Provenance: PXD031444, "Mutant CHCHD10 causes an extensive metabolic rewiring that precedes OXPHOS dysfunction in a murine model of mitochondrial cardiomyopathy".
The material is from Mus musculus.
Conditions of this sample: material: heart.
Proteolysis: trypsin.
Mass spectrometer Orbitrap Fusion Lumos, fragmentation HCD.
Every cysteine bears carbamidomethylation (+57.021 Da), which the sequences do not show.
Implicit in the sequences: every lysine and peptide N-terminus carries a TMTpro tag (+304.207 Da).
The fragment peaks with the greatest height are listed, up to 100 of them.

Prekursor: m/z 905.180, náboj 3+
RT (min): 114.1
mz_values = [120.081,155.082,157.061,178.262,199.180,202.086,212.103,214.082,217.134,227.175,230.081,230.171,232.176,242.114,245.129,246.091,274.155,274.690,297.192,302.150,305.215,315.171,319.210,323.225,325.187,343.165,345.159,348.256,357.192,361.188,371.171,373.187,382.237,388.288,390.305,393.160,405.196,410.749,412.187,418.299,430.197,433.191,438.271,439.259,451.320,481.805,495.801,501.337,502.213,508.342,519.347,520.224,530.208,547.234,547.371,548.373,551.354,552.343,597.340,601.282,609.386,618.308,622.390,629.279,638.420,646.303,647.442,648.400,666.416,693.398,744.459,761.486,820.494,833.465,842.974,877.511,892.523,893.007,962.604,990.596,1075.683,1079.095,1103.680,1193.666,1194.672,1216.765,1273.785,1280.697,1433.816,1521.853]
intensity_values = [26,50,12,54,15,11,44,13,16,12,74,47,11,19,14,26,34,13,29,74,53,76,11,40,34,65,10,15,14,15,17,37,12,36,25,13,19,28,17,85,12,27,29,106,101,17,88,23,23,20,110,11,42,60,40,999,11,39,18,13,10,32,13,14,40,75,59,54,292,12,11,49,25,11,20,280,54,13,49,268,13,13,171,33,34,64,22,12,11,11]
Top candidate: LTFPGGLLIGCSPGFMNVPK (high)
Mods: only the fixed ones
Molecular formula: C113[13C]14H203N25[15N]4O31S2
Theoretical neutral mass: 2712.4992 Da
Share of listed intensity explained: 74%
Bond coverage: 16 of 19
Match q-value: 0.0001
Species: Mus musculus
Residues the ladder does not order: P4-G5, P13-F15
Annotated peaks: y_1 +K (451.320), y_2 +P (548.373), y_2++ (274.690), y_3 +V (647.442), y_4 +N (761.486), y_5 +M (892.523), y_8 +PGF (1193.666), y_8++ (597.340), y_9 +S (1280.697), b_1 +L (418.299), b_2 +T (519.347), b_3 +F (666.416), b_5 +PG (820.494), b_6 +G (877.511), b_7 +L (990.596), b_8 +L (1103.680), b_9 +I (1216.765), b_10 +G (1273.785), b_11 +C (1433.816), y_4-NH3 (744.459), b_2-H2O (501.337), b_3-H2O (648.400), a_1 (390.305), a_3 (638.420), a_7 (962.604), a_8 (1075.683), PG internal (155.082), LL-CO internal (199.180), PGG internal (212.103), FP-CO internal (217.134), LL internal (227.175), SPG internal (242.114), FP internal (245.129), MN internal (246.091), FPG internal (302.150), PGGL internal (325.187), MNV internal (345.159), FMN internal (393.160), PGFM internal (433.191), PGGLL internal (438.271), PGFMN internal (547.234), PGGLLI internal (551.354), PGFMNV internal (646.303), imm. F (120.081), whole tag (305.215), y_8 13C (1194.672)